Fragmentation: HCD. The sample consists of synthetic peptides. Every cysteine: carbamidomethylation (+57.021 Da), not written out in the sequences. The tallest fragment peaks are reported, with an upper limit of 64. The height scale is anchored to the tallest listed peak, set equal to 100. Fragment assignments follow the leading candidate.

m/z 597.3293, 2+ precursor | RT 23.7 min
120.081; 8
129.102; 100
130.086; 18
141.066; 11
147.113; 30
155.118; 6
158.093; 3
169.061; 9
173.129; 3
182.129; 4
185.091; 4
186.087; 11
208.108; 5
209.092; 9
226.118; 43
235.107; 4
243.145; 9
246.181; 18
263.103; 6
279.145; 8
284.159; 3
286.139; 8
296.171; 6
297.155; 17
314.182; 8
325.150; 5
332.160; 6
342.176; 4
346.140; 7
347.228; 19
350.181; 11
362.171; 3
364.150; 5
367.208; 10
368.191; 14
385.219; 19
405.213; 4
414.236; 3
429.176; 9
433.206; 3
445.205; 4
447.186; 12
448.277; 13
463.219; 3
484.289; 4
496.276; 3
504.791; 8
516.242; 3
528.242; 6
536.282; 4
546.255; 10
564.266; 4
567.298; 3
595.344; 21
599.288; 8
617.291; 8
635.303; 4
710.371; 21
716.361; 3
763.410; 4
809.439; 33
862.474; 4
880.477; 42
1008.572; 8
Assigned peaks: Imm-F at 120.081, y1-18 at 129.102, y1-17 at 130.086, y1 at 147.113, a2 at 158.093, b2-17 at 169.061, b2 at 186.087, int(DF-28) at 235.107, int(NK) at 243.145, y2 at 246.181, int(DF) at 263.103, int(AVD) at 286.139, b3-18 at 296.171, b3-17 at 297.155, b3 at 314.182, int(DFT-18) at 346.140, y3 at 347.228, int(VDF) at 362.171, int(DFT) at 364.150, b4-18 at 367.208, b4-17 at 368.191, b4 at 385.219, int(KAVD) at 414.236, int(AVDF) at 433.206, y4 at 448.277, int(VDFT) at 463.219, b5 at 484.289, y9-17^2 at 496.276, y9^2 at 504.791, y5 at 595.344, y6 at 710.371, y7 at 809.439, y8-18 at 862.474, y8 at 880.477, y9 at 1008.572
Peptide call: ANKAVDFTTVK, 0.99
Formula: C53H88N14O17
Theoretical neutral mass: 1192.6452 Da
Mass error: -1.0 ppm
Intensity explained: 71%
Bond coverage: 9 of 10
Observed mass: 1192.644 Da
Order not shown by the fragments: A1-N2